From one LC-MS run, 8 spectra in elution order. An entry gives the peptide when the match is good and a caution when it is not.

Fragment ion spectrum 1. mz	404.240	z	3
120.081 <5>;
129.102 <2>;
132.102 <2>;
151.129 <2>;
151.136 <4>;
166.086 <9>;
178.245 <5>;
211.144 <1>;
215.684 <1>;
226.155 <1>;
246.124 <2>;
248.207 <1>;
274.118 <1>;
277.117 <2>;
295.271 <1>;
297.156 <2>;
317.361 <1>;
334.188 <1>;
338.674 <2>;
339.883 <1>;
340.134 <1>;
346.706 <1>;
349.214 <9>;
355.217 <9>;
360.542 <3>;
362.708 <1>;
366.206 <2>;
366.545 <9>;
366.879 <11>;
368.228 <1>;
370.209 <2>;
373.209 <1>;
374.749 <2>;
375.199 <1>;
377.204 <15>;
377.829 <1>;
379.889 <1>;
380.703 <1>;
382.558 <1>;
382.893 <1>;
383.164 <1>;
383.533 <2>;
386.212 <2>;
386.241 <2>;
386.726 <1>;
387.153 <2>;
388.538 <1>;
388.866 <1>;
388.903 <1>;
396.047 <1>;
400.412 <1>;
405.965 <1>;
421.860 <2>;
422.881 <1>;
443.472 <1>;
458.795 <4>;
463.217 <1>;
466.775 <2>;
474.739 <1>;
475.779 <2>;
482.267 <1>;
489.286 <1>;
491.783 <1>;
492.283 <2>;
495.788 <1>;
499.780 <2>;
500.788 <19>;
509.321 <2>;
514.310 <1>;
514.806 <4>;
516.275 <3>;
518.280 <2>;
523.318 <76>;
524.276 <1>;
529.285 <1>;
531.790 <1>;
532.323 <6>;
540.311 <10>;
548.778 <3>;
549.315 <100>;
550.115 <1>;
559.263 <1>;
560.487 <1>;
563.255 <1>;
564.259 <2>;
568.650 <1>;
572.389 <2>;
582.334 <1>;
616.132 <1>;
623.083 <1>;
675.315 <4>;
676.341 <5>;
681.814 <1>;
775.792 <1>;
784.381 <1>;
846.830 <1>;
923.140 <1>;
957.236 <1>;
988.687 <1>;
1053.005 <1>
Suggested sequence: LPKRPRPAEF
Conf.: very likely, 95%
Runners-up: n/a
Modified residues: none
Species: Homo sapiens
Labelled peaks:
ion	m/z
imm F	120.081
y1+	166.086
b2+	211.144
internal PK	226.155
y2-H2O+	277.117
y9+++	366.545
y9+++ isotope	366.879
b6++	374.749
b8++	458.795
y4+	463.217
y8-H2O++	491.783
y8++	500.788
b9-H2O++	514.310
b9-NH3++	514.806
b9++	523.318
y9-H2O++	540.311
y9++	549.315

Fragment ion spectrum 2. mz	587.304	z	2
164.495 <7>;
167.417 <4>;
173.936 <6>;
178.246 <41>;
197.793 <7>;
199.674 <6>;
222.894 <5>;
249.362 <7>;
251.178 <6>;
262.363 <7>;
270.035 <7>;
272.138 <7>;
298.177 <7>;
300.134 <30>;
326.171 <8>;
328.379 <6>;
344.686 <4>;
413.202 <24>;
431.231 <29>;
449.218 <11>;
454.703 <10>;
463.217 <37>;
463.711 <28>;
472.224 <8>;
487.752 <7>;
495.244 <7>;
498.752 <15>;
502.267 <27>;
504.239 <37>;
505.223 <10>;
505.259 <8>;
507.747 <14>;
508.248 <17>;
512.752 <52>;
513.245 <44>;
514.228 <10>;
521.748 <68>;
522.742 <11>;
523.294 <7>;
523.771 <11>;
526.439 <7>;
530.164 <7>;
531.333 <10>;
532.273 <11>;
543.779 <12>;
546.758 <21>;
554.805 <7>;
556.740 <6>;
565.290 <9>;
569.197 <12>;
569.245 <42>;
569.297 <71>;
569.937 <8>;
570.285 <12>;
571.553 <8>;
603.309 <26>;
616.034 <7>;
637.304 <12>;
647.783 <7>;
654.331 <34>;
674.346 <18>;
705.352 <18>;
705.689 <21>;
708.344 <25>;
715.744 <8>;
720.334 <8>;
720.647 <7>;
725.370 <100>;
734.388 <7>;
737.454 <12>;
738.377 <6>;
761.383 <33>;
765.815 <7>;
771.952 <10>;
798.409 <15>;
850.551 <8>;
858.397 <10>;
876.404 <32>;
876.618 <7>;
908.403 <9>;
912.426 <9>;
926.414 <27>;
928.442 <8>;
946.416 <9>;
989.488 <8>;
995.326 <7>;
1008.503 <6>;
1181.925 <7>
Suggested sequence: no reliable match
Part of the spectrum fits: SPLDSAARDEL (2+, m/z 587.29): b3+ 298.177, b4+ 413.202, y4+ 532.273, y5+ 603.309, y6+ 674.346, y7+ 761.383, b8+ 798.409, y8+ 876.404, y9+ 989.488

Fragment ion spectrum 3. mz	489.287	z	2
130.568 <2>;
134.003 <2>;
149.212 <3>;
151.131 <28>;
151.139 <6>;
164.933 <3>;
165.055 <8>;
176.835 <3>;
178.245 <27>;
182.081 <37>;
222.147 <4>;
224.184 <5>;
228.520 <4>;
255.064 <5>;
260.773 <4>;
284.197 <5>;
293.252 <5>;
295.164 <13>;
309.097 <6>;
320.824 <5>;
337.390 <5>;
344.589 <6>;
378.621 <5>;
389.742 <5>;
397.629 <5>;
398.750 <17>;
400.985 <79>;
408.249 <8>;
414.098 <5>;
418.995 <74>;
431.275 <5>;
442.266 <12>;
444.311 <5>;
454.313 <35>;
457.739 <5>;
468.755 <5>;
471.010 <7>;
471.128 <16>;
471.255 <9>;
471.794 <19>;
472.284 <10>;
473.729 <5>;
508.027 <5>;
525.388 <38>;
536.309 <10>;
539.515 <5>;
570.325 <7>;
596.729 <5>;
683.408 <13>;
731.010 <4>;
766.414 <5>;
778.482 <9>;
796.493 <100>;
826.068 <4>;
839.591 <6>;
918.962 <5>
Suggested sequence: VLAGTQLLY
Conf.: very likely, 90%
Runners-up: n/a
Modified residues: none
Species: Homo sapiens
Labelled peaks:
ion	m/z
y1+	182.081
b3+	284.197
y2+	295.164
y3+	408.249
b5+	442.266
y4+	536.309
b6+	570.325
b7+	683.408
b8-H2O+	778.482
b8+	796.493

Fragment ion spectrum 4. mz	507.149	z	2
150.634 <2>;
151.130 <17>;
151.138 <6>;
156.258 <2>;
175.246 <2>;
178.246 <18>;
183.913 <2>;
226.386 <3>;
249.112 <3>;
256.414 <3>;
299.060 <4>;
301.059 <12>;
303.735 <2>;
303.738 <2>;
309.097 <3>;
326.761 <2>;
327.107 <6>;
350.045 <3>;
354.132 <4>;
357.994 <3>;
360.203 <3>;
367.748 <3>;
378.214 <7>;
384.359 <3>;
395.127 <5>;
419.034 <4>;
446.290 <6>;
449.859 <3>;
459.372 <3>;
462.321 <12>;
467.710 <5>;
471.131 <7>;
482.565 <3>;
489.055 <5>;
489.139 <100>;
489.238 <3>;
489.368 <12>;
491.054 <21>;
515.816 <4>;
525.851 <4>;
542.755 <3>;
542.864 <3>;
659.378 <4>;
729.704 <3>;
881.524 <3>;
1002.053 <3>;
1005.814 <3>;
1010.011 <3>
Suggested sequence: unassigned

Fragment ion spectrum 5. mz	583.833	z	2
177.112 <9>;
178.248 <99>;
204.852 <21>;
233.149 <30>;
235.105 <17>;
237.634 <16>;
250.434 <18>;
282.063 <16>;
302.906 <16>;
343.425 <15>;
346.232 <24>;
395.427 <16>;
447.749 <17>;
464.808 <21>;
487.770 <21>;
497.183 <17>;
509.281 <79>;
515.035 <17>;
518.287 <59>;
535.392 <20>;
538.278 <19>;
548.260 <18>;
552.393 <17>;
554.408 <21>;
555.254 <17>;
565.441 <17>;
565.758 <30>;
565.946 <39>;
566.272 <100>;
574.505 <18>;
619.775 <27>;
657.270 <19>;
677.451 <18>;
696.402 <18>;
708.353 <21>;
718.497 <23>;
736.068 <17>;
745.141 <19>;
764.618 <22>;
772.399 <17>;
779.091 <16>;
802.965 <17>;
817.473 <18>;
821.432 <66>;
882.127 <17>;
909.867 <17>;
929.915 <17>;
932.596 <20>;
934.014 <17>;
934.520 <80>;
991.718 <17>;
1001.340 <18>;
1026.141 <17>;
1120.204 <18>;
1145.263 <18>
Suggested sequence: unknown

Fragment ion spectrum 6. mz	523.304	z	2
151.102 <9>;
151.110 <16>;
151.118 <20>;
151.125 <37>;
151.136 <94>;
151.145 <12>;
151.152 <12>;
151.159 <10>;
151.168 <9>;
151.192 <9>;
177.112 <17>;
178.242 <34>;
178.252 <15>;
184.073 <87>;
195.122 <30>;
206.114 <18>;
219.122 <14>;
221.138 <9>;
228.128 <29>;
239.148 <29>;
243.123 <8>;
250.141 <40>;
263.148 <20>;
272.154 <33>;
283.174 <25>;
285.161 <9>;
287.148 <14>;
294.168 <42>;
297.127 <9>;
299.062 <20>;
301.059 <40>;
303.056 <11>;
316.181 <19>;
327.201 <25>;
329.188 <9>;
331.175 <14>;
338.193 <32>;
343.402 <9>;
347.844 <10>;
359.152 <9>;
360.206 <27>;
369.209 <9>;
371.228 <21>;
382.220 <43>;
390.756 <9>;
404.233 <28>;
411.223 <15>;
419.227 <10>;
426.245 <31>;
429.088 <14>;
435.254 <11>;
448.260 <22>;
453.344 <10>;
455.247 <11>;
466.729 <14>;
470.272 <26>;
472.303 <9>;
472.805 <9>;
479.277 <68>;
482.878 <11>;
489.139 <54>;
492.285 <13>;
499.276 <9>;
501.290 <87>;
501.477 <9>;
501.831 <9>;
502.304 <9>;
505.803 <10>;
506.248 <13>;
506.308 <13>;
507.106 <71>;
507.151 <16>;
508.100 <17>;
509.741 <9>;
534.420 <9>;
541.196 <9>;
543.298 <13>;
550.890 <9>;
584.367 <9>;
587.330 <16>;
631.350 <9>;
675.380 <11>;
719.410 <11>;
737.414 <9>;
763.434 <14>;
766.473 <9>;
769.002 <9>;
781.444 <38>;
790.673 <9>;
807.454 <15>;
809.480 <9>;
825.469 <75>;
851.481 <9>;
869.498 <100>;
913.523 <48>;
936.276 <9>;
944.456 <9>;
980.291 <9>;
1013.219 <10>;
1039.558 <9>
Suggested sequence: unassigned

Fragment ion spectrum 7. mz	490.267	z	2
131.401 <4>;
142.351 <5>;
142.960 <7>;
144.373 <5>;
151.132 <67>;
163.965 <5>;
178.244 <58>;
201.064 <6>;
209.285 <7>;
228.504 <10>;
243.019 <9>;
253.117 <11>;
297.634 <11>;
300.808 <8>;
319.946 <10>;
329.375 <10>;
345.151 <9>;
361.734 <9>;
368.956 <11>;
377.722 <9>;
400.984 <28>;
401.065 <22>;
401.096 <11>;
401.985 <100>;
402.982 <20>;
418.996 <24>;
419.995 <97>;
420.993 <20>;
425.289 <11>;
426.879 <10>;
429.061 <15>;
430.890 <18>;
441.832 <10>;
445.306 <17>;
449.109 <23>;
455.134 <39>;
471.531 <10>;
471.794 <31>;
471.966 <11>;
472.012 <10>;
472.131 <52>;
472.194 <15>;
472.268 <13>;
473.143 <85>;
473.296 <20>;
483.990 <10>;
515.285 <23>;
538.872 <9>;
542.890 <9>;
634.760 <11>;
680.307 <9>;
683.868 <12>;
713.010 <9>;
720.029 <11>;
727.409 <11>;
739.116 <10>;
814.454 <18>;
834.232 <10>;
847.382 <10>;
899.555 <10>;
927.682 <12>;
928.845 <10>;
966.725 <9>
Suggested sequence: no peptide assigned

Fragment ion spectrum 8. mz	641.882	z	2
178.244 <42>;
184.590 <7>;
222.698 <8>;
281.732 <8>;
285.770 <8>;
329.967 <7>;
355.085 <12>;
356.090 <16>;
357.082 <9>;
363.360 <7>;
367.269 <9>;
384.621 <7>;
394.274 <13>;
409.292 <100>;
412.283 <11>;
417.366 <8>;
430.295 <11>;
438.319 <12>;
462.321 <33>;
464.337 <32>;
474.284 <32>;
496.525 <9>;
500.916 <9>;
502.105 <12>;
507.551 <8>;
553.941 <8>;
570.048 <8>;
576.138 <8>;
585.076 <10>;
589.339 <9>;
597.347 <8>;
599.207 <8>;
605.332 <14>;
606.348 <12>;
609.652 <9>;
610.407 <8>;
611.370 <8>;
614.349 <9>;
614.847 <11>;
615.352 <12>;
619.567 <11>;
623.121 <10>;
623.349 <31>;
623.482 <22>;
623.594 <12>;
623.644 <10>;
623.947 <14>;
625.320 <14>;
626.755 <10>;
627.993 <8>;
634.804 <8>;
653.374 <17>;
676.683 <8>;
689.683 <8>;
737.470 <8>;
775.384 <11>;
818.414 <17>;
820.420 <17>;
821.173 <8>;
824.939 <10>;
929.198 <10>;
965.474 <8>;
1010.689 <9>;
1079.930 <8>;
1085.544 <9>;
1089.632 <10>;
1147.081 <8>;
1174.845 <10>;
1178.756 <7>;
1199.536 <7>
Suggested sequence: not identified

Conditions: Organism(s): Homo sapiens. Recorded for this sample: material: CD34-enriched hematopoietic progenitor cells from mobilized blood; clinical group: benign (no hematological malignancy); extract: HLA class I peptides (W6/32 immunoaffinity); method: nano-LC-MS/MS, Orbitrap Fusion Lumos, CID, positive. The peptides under study were measured in the absence of a protease digestion step. Fragmentation mode: CID.